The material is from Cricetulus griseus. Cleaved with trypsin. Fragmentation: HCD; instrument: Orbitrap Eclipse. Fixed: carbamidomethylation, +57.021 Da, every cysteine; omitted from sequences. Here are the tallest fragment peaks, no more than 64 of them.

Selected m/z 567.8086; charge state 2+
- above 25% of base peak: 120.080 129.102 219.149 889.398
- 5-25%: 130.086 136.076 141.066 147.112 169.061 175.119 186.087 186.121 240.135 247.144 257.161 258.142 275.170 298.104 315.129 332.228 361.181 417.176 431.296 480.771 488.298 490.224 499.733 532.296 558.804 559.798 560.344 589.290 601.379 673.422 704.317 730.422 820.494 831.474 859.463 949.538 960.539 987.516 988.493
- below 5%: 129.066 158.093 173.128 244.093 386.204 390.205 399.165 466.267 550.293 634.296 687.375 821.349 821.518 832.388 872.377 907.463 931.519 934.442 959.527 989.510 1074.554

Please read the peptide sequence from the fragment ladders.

The precursor at m/z 567.8086 with charge 2+ has a neutral mass of 1133.603 Da.

y series from the C-terminal end, starting value H2O + H+ (19.018):
y1 147.112: +128.094 = K
y3 332.228: +185.116 = a gap that could be G + K
y4 431.296: +99.068 = V
y5 560.344: +129.048 = E
y6 673.422: +113.078 = L/I
y7 820.494: +147.072 = F
y8 949.538: +129.044 = E
Final y -> MH+: 185.07 = a gap that could be A + N, or G + Q

b ions in order from the N-terminus, measured from a proton (1.007):
b2 186.087: +185.080 = a gap that could be A + N, or G + Q
b3 315.129: +129.042 = E
b ion 704.317: +389.188 = a gap (residues unknown)
b ion 988.493: +284.176 = a gap that could be Q + R
The last b ion falls 128.11 short of MH+ minus water, which corresponds to K

These steps get as far as [gap 185.080]EFLEV[gap 185.116]K, leaving the gaps open. I and L are not distinguished.

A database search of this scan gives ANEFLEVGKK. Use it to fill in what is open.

The gap of 185.080 is AN, calculated 185.080.
The gap of 185.116 is GK, calculated 185.116.
The whole peptide comes to 1133.608 Da, against 1133.603 measured.

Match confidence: high
Annotation:
- immonium F, 120.08
- y1-18, 129.10
- y1-17, 130.09
- y1, 147.11
- a2, 158.09
- b2-17, 169.06
- b2, 186.09
- b3-17, 298.10
- b3, 315.13
- y3, 332.23
- y4, 431.30
- y8-18^2+, 466.27
- y9^2+, 532.30
- precursor-18^2+, 558.80
- y5, 560.34
- y6, 673.42
- b6, 704.32
- y7, 820.49
- y8-18, 931.52
- y8, 949.54
- b9, 988.49
Likely also present: FVGQDVEGER (2+, m/z 568.27): y1 175.12, b2 247.14, y3 361.18, y4 490.22, y5 589.29, y8 889.40